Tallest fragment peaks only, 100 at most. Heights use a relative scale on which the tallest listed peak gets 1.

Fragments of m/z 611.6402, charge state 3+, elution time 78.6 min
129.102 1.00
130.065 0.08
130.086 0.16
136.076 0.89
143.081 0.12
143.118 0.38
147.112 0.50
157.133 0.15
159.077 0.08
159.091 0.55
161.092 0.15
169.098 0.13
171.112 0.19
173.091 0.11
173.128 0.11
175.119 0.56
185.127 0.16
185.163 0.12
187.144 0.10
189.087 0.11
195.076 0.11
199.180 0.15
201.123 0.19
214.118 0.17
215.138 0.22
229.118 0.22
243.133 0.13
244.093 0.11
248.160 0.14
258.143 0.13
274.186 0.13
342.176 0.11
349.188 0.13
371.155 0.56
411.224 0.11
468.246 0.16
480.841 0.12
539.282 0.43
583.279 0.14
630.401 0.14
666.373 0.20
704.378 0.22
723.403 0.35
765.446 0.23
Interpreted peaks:
147.11: y(1) +K
248.16: y(2) +T
411.22: y(3) +Y
468.25: y(4) +G
539.28: y(5) +A
723.40: y(7) +LA
189.09: b(2) +ST
129.10: y(1)-H2O
130.09: y(1)-NH3
161.09: a(2)
371.16: internal PTGD
136.08: immonium Y
Suggested sequence: STYGFAPTGDILAAGYTK
Match probability: 90%
Modifications: none
Theoretical neutral mass: 1831.8992 Da
Error: -0.3 ppm
Cleavages seen: 7 of 17
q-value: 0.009
Species: Phaeocystis antarctica
Precursor neutral mass: 1831.899 Da

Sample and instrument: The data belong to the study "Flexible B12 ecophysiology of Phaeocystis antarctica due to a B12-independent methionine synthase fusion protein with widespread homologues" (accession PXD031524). The sample was prepared from Phaeocystis antarctica. Proteins were cut into peptides with trypsin. Measured on Q Exactive.